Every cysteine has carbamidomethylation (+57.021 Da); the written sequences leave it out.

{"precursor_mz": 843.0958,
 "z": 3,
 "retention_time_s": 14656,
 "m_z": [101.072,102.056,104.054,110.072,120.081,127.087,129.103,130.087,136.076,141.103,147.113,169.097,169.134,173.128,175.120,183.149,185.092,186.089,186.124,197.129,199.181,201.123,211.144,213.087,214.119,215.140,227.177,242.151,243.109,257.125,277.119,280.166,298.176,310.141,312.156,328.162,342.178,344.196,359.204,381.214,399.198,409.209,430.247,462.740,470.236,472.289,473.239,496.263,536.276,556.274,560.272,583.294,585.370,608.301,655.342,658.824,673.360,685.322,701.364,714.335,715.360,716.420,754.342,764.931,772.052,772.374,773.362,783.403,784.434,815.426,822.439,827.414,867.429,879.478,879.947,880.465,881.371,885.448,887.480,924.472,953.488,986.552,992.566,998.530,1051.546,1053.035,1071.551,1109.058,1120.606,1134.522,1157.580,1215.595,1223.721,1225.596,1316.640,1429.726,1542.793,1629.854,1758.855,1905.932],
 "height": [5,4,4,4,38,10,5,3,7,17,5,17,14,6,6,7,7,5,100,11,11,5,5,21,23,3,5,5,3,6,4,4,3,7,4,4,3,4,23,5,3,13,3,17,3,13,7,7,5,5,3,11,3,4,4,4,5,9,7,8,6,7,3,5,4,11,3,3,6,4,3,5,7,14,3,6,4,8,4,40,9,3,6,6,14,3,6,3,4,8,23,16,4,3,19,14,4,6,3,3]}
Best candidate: NVPDPVFESILTGSFPLMSHPSR, firm, 99%
Modified residues: none; Chemical formula: C114H175N29O34S; Theoretical neutral mass: 2526.2577 Da; Precursor error: +3.1 ppm; Intensity explained: 68%; Neutral mass: 2526.266 Da
Annotation:
m/z 175.120: y1
m/z 359.204: y3
m/z 496.263: y4
m/z 583.294: y5
m/z 714.335: y6
m/z 827.414: y7
m/z 924.472: y8
m/z 462.740: y8++
m/z 1071.551: y9
m/z 536.276: y9++
m/z 1215.595: y11
m/z 608.301: y11++
m/z 1316.640: y12
m/z 658.824: y12++
m/z 1429.726: y13
m/z 715.360: y13++
m/z 1629.854: y15
m/z 815.426: y15++
m/z 879.947: y16++
m/z 953.488: y17++
m/z 1051.546: y19++
m/z 1109.058: y20++
m/z 1157.580: y21++
m/z 772.052: y21+++
m/z 214.119: b2
m/z 342.178: y3-NH3
m/z 186.124: a2
m/z 169.134: int. VP-CO
m/z 173.128: int. SI-CO
m/z 183.149: int. PL-CO
m/z 185.092: int. PS
m/z 197.129: int. VP
m/z 199.181: int. IL-CO
m/z 201.123: int. SI
m/z 211.144: int. PL
m/z 213.087: int. PD
m/z 215.140: int. LT
m/z 227.177: int. IL
m/z 277.119: int. FE
m/z 310.141: int. PDP
m/z 312.156: int. VPD
m/z 344.196: int. PVF
m/z 409.209: int. VPDP
m/z 473.239: int. PVFE
m/z 556.274: int. PDPVF
m/z 560.272: int. PVFES
m/z 673.360: int. PVFESI
m/z 685.322: int. PDPVFE
m/z 102.056: immonium E
m/z 104.054: immonium M
m/z 110.072: immonium H
m/z 120.081: immonium F
Another precursor seems to contribute: NAGATCYMNSVIQQLYMIPSIR, charge 3, m/z 844.08; its peaks: b2 186.089, b3 243.109, y4 472.289, y5 585.370, y7 879.478, y8 992.566

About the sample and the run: Species of origin: Homo sapiens. Recorded for this sample: material: cell line; strain: TOV112D. The protease here was trypsin. Peptides were fragmented with HCD.